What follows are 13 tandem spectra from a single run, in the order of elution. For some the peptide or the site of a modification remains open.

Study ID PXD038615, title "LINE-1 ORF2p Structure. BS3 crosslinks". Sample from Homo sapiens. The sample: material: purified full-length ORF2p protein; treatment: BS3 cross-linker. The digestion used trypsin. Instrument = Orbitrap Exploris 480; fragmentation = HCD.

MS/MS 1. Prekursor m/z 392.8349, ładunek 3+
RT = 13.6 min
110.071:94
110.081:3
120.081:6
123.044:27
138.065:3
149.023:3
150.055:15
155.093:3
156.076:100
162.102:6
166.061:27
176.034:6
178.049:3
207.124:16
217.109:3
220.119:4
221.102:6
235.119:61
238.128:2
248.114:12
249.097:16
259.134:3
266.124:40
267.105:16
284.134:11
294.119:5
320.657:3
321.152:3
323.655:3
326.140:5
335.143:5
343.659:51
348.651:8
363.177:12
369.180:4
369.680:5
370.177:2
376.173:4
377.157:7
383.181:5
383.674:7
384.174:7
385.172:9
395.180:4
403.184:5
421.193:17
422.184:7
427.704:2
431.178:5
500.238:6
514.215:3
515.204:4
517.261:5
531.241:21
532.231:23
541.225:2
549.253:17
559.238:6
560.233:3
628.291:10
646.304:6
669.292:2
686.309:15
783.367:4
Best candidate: not identified
Observed mass: 1175.483 Da

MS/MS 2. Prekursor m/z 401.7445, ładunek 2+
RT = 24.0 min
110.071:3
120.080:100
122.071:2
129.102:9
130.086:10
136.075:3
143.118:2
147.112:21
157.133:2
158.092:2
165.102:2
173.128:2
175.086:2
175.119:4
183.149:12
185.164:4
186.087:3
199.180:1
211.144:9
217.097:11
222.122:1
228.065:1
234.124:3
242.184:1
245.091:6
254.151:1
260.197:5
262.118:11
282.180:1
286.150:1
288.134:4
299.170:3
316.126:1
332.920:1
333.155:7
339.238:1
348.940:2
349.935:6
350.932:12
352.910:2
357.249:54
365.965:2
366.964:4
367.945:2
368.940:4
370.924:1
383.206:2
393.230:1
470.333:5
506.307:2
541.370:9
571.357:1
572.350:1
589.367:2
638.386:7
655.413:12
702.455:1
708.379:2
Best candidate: FNAIPIK
Match confidence: 95%
Precursor mass error: -0.5 ppm
Observed mass: 801.474 Da
Order not fixed by the main ion series: none
Annotated peaks: 120.08 -> immonium F, 129.10 -> y1-H2O, 130.09 -> y1-NH3, 147.11 -> y1, 158.09 -> NA-CO internal, 183.15 -> IP-CO internal, 186.09 -> NA internal, 211.14 -> IP internal, 234.12 -> a2, 242.18 -> y2-H2O, 245.09 -> b2-NH3, 260.20 -> y2, 262.12 -> b2, 282.18 -> AIP internal, 299.17 -> NAI internal, 316.13 -> b3-NH3, 333.16 -> b3, 339.24 -> y3-H2O, 357.25 -> y3, 393.23 -> prec-NH3++, 470.33 -> y4, 541.37 -> y5, 638.39 -> y6-NH3, 655.41 -> y6

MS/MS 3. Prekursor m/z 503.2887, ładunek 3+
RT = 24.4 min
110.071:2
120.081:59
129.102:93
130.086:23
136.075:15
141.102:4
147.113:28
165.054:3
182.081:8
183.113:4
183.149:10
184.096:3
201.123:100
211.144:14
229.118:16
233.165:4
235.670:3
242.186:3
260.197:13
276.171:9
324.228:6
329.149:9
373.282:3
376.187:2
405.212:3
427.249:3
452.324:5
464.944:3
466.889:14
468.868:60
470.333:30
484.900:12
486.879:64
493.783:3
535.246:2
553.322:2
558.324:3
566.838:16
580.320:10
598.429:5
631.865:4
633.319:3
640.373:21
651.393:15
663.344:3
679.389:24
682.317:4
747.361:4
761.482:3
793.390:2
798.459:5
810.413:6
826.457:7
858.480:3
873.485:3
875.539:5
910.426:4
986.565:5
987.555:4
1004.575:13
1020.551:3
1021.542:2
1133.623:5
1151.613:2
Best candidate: DLFKENYKPLLK
Match confidence: 99%
Precursor mass error: -0.2 ppm
Observed mass: 1506.844 Da
Order not fixed by the main ion series: none
Annotated peaks: 120.08 -> immonium F, 129.10 -> y1-H2O, 130.09 -> y1-NH3, 136.08 -> immonium Y, 147.11 -> y1, 183.15 -> PL-CO internal, 201.12 -> a2, 211.14 -> PL internal, 229.12 -> b2, 235.67 -> y4++, 242.19 -> y2-H2O, 260.20 -> y2, 276.17 -> FK internal, 324.23 -> PLL internal, 373.28 -> y3, 376.19 -> b3, 405.21 -> FKE internal, 427.25 -> y10+++, 452.32 -> y4-H2O, 464.94 -> y11+++, 470.33 -> y4, 493.78 -> y8-H2O++, 558.32 -> y9-NH3++, 566.84 -> y9++, 598.43 -> y5, 631.87 -> y10-NH3++, 633.32 -> b5, 640.37 -> y10++, 747.36 -> b6, 761.48 -> y6, 875.54 -> y7, 910.43 -> b7, 986.57 -> y8-H2O, 987.56 -> y8-NH3, 1004.58 -> y8

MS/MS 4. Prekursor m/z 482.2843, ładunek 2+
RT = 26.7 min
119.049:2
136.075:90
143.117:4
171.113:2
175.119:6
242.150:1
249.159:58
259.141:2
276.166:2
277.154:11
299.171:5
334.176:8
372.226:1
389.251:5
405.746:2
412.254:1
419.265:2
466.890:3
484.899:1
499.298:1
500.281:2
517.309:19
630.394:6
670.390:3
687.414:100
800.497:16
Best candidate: YLGIQLTR
Match confidence: 99%
Precursor mass error: -0.9 ppm
Observed mass: 962.554 Da
Order not fixed by the main ion series: none
Annotated peaks: 136.08 -> immonium Y, 143.12 -> LG-CO internal, 171.11 -> LG internal, 175.12 -> y1, 242.15 -> IQ internal, 249.16 -> a2, 259.14 -> b2-H2O, 276.17 -> y2, 277.15 -> b2, 299.17 -> GIQ internal, 334.18 -> b3, 372.23 -> y3-NH3, 389.25 -> y3, 412.25 -> LGIQ internal, 499.30 -> y4-H2O, 500.28 -> y4-NH3, 517.31 -> y4, 630.39 -> y5, 670.39 -> b6-H2O, 687.41 -> y6, 800.50 -> y7

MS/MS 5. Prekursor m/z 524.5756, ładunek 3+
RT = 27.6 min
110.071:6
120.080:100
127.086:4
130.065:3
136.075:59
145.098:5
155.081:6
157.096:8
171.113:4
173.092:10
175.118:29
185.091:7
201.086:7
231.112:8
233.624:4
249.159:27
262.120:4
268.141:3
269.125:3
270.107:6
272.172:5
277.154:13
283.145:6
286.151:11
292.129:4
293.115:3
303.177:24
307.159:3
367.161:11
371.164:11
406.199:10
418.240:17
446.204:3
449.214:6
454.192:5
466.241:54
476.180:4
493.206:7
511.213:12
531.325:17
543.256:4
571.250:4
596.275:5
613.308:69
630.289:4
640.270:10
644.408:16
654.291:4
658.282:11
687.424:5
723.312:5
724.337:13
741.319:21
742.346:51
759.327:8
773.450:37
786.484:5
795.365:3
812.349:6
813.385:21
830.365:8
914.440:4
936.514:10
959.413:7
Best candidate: SPGPDGFTAEFYQR
Match confidence: 99%
Precursor mass error: -0.2 ppm
Observed mass: 1570.705 Da
Order not fixed by the main ion series: S1-P2, G3-D5
Annotated peaks: 120.08 -> immonium F, 127.09 -> PG-CO internal, 136.08 -> immonium Y, 145.10 -> TA-CO internal, 155.08 -> PG internal, 157.10 -> a2, 173.09 -> TA internal, 175.12 -> y1, 185.09 -> b2, 201.09 -> AE internal, 233.62 -> y3++, 270.11 -> GPD internal, 286.15 -> y2-NH3, 292.13 -> YQ internal, 303.18 -> y2, 307.16 -> y4++, 367.16 -> PGPD internal, 449.21 -> y3-NH3, 454.19 -> b5, 466.24 -> y3, 493.21 -> b6-H2O, 511.21 -> b6, 571.25 -> PGPDGF internal, 596.28 -> y4-NH3, 613.31 -> y4, 630.29 -> a7, 640.27 -> b7-H2O, 658.28 -> b7, 724.34 -> y5-H2O, 741.32 -> b8-H2O, 742.35 -> y5, 759.33 -> b8, 812.35 -> b9-H2O, 813.39 -> y6, 830.37 -> b9, 914.44 -> y7, 959.41 -> b10

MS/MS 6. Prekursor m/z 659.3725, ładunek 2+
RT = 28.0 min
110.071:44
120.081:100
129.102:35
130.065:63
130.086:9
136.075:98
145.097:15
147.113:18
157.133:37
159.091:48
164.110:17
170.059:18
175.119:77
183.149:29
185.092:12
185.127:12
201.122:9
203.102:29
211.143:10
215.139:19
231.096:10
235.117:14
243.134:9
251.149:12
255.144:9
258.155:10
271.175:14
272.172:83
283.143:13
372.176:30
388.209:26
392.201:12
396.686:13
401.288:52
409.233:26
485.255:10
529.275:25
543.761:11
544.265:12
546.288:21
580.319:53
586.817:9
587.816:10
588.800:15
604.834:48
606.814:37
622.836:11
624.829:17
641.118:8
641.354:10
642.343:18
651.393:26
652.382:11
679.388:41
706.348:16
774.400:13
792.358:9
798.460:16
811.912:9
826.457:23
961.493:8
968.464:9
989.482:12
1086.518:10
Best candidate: unknown
Observed mass: 1316.730 Da

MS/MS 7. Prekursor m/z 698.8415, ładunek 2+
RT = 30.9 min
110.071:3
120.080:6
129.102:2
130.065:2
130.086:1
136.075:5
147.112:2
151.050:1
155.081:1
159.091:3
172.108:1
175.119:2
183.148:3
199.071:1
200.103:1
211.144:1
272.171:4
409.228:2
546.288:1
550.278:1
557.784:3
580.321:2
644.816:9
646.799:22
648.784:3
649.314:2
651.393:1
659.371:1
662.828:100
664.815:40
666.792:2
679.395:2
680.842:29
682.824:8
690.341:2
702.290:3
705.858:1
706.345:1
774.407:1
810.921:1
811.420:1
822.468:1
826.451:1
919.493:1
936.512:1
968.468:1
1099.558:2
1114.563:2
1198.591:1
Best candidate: not identified
Observed mass: 1395.668 Da

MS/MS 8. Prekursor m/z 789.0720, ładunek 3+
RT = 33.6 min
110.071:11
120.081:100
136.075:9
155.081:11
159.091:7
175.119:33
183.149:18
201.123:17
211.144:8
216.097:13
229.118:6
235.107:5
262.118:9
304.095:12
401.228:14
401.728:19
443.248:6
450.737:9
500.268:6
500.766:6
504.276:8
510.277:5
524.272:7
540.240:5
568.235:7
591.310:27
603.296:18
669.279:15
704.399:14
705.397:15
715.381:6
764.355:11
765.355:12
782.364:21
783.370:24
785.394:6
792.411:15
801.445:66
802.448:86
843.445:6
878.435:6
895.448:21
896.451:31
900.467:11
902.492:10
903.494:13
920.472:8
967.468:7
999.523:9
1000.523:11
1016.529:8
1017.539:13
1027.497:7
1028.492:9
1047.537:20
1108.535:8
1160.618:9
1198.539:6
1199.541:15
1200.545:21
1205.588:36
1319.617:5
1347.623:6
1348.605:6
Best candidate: LIHHDQVGFIPGMQGWFNIR
Match confidence: 90%
Precursor mass error: -0.3 ppm
Observed mass: 2364.194 Da
Order not fixed by the main ion series: L1-V7, G12-M13, G15-I19
Annotated peaks: 110.07 -> immonium H, 120.08 -> immonium F, 159.09 -> immonium W, 175.12 -> y1, 450.74 -> b8++, 524.27 -> b9++, 603.30 -> y10++, 792.41 -> y6, 843.45 -> b7, 900.47 -> b8, 920.47 -> y7, 1047.54 -> b9, 1108.54 -> y9, 1160.62 -> b10, 1205.59 -> y10

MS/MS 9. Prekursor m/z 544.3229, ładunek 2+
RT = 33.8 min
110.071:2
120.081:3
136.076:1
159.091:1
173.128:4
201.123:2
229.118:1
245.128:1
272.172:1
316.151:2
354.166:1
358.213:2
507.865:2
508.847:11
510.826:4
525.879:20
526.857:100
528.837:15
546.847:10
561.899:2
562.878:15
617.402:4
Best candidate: EELVPFLLK
Match confidence: 60%
Observed mass: 1086.631 Da
Annotated peaks: 120.08 -> immonium F, 354.17 -> b3-H2O, 617.40 -> y5

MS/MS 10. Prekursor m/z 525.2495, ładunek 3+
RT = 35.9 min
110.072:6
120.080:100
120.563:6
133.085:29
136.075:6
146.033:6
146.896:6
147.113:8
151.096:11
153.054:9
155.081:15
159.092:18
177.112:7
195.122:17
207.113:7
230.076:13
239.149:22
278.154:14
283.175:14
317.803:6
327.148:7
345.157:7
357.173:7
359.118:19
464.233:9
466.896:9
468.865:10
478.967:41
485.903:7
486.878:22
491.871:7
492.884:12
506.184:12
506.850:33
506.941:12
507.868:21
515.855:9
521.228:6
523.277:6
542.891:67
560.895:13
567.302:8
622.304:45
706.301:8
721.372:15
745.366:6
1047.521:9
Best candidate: NDEFISFVGTWMK
Match confidence: 99%
Precursor mass error: -1.0 ppm
Observed mass: 1572.727 Da
Order not fixed by the main ion series: N1-D2, I5-S6, G9-T10
Annotated peaks: 120.08 -> immonium F, 147.11 -> y1, 159.09 -> immonium W, 230.08 -> b2, 278.15 -> y2, 327.15 -> GTW-H2O internal, 345.16 -> GTW internal, 359.12 -> b3, 464.23 -> y3, 506.18 -> b4, 622.30 -> y5, 706.30 -> b6, 721.37 -> y6

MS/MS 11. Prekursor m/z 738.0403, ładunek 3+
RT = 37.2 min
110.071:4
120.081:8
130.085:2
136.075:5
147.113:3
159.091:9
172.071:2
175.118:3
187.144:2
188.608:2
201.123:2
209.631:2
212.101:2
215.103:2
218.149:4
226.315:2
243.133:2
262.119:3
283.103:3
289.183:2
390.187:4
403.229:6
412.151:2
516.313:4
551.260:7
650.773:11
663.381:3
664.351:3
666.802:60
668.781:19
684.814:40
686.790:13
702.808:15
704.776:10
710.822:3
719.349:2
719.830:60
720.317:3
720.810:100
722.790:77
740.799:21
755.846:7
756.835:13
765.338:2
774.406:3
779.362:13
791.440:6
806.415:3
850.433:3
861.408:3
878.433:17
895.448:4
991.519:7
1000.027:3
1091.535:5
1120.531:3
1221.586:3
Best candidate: unassigned
Observed mass: 2211.099 Da

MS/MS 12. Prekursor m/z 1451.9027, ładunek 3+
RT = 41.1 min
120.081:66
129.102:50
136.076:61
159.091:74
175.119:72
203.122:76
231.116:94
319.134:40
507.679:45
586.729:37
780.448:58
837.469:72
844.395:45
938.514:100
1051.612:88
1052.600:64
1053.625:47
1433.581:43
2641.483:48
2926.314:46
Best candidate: unidentified
Observed mass: 4352.686 Da

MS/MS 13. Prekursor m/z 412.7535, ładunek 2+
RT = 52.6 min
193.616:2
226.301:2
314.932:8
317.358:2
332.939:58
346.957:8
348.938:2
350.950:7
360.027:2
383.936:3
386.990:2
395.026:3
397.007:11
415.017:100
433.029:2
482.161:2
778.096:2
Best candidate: unknown
Observed mass: 823.492 Da